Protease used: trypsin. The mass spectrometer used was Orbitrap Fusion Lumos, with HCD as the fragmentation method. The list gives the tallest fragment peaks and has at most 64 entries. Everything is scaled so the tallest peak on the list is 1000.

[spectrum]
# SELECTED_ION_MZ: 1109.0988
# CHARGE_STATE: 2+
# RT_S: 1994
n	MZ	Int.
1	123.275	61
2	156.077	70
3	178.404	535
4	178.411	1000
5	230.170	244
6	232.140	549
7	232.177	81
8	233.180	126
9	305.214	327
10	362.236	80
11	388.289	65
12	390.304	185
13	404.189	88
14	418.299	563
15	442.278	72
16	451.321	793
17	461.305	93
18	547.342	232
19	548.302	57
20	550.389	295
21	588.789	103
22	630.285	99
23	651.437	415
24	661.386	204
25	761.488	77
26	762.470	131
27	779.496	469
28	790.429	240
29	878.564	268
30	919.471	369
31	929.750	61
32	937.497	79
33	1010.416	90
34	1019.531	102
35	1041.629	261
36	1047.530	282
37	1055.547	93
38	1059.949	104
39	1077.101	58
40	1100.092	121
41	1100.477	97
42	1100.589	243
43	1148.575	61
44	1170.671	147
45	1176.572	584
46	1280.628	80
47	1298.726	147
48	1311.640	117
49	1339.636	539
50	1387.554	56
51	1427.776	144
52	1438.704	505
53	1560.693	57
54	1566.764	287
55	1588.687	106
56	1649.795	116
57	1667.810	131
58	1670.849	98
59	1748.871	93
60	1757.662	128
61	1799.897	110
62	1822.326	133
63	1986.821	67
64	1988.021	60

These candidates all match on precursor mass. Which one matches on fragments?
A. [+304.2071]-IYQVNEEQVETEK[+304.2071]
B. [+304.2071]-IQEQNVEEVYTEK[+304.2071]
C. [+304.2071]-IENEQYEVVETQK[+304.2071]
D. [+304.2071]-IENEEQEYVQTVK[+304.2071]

Pick D, [+304.2071]-IENEEQEYVQTVK[+304.2071].

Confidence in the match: confident
Labelled peaks: y1 at 451.321; b7 at 1176.572; b1 at 418.299; b8 at 1339.636; b9 at 1438.704; y4 at 779.496; y3 at 651.437; b5 at 919.471; intact tag at 305.214; y2 at 550.389; b10 at 1566.764; b6 at 1047.530; y5 at 878.564; y6 at 1041.629; prec-NH3 2+ at 1100.589; b4 at 790.429; b2 at 547.342; b3 at 661.386; a1 at 390.304; y8 at 1298.726; y7 at 1170.671; y9 at 1427.776; y4-NH3 at 762.470; b11 at 1667.810; prec-H2O 2+ at 1100.092; a8 at 1311.640; b11-H2O at 1649.795; y12 at 1799.897; a6 at 1019.531; y11 at 1670.849; b12-H2O at 1748.871; y4-H2O at 761.488; a7 at 1148.575